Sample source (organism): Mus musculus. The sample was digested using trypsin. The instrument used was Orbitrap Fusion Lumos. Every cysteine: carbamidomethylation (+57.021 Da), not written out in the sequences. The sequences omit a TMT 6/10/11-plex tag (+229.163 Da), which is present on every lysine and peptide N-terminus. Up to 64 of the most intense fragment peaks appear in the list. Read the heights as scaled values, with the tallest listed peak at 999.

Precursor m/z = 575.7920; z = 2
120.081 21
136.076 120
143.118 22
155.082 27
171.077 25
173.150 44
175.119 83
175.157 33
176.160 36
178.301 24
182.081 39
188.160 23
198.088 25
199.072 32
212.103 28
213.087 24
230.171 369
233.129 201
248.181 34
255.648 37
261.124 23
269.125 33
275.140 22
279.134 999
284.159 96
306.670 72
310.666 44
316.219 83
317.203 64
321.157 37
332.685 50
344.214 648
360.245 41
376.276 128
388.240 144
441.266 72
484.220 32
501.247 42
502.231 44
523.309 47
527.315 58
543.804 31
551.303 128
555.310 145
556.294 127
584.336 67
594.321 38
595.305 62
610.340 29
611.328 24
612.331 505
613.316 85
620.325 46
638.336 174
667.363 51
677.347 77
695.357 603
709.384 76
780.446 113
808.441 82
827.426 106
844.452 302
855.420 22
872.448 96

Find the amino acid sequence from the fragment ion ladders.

A precursor at m/z 575.7920 with charge 2+ means a neutral mass of 1149.569 Da.

Stepping through the b ions from the N-terminus, beginning from a proton (1.007):
b1 344.214: +343.207 = N with the terminal +229.16
b2 441.266: +97.052 = P
b3 555.310: +114.044 = N
b4 612.331: +57.021 = G
b5 709.384: +97.053 = P
b6 872.448: +163.064 = Y
Gap from the last b ion to MH+ - H2O: 260.12 = a gap (could be L/I + M(+15.99), or P + Y, in either order)

Sequence with mass gaps: NPNGPY[260.12].

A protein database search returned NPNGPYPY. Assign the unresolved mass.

PY weighs 260.116, for the gap of 260.12.
Whole peptide: calculated 1149.566 Da, measured 1149.569.

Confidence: 0.99
Assignments: 136.08 immonium Y, 155.08 internal GP, 182.08 y1, 212.10 internal PN, 230.17 tag ion, 261.12 y2-H2O, 269.13 internal PNG, 279.13 y2, 316.22 a1, 344.21 b1, 441.27 b2, 527.32 a3, 555.31 b3, 584.34 a4, 594.32 b4-H2O, 595.31 b4-NH3, 612.33 b4, 709.38 b5, 844.45 a6, 855.42 b6-NH3, 872.45 b6